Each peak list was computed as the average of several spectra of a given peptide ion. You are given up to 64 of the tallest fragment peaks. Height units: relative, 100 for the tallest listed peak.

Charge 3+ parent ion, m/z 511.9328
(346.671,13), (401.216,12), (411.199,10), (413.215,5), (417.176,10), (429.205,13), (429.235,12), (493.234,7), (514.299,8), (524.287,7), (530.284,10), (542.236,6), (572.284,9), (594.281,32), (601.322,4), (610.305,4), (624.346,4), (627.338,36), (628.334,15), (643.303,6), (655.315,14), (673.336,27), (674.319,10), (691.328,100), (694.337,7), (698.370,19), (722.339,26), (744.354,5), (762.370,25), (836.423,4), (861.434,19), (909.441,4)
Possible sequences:
#1 ISMPIMVAPTAM(+15.99)QK: 0.90
Modified residues: oxidation on M12 | Elemental formula: C66H116N16O19S3 | Calculated monoisotopic mass: 1532.7765 Da | Share of listed intensity explained: 79% | Bonds covered: 6 of 13 | Order not shown by the fragments: I1-P4, I5-M6, A11-K14
Assignments: a4 at 401.22 | b4-H2O at 411.20 | internal PTAM(+15.99) at 417.18 | b4 at 429.21 | y4-CH4SO at 429.24 | y4 at 493.23 | b5-H2O at 524.29 | y5-CH4SO at 530.28 | y5 at 594.28 | y6-CH4SO at 627.34 | y6-CH4SO isotope at 628.33 | b6-H2O at 655.32 | b6 at 673.34 | y6-NH3 at 674.32 | y6 at 691.33 | y7-CH4SO at 698.37 | y7-H2O at 744.35 | y7 at 762.37 | y8 at 861.43

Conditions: Sampled organism(s): Zea mays. Fragmented using CID.